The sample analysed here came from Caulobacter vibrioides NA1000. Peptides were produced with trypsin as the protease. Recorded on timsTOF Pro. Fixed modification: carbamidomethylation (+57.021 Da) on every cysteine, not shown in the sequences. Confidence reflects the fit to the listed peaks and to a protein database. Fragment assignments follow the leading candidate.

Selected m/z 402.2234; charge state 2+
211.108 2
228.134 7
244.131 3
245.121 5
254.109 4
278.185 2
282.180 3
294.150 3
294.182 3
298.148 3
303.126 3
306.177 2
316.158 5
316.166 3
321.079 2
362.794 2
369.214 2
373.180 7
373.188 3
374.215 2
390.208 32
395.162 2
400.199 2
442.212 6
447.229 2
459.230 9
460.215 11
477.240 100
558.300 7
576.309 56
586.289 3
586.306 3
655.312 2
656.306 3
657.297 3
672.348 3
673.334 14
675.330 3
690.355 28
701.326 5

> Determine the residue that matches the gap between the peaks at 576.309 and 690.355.
Subtraction gives 114.046, which matches the residue mass of asparagine (N) (114.043).

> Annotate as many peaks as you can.
390.208 (y4); 477.240 (y5); 576.309 (y6); 690.355 (y7); 228.134 (b2); 245.121 (y2-NH3); 316.158 (y3-NH3); 373.180 (y4-NH3); 459.230 (y5-H2O); 460.215 (y5-NH3); 558.300 (y6-H2O); 672.348 (y7-H2O); 673.334 (y7-NH3); 211.108 (b2-NH3); 244.131 (internal VSG)

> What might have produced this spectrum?
LNVSGASR, 0.99

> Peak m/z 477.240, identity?
m/z 477.240 is identified as y5, representing the last 5 residues (SGASR), charge 1+.

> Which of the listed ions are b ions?
b2.